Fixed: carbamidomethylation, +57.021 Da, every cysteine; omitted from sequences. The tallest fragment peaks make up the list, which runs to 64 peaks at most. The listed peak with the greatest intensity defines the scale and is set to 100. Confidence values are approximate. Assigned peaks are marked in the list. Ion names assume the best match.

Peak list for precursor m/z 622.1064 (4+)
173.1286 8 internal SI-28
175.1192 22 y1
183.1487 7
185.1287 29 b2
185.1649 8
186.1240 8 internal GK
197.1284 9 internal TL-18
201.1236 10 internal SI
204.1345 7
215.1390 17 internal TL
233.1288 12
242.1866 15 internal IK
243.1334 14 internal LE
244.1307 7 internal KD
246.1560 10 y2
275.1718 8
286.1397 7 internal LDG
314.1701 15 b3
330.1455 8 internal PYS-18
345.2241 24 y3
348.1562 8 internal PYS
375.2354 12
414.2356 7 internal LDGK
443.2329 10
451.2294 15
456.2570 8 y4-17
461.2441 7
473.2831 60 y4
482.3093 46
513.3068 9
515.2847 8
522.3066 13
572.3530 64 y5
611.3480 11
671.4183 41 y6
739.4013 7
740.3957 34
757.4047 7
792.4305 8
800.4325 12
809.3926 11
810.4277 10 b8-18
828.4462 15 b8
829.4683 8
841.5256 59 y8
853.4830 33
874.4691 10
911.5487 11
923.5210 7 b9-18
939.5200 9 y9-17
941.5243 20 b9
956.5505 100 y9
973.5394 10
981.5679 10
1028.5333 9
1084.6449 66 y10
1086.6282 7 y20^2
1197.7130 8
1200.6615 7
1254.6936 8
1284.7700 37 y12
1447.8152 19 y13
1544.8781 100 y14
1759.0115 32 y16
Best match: ALELDGKTLPYSIKDGLVVQVAR
Probability correct: 0.99
Mods: none | Chemical formula: C112H189N29O34 | Calculated monoisotopic mass: 2484.3952 Da | Matched intensity: 70% | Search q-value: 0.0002 | Source protein: Slr1p (SLR1, A0A1D8PIP0) | Order not fixed by the main ion series: A1-L2, L4-K7, S12-I13, G16-L17

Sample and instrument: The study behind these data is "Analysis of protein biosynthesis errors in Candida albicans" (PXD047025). Sample origin: Candida albicans. Recorded for this sample: strain: T0; genotype: wild type; material: cells; medium: YPD; time: exponential phase (OD 1.0-1.5). The digestion used trypsin. Instrument for these spectra: Q Exactive.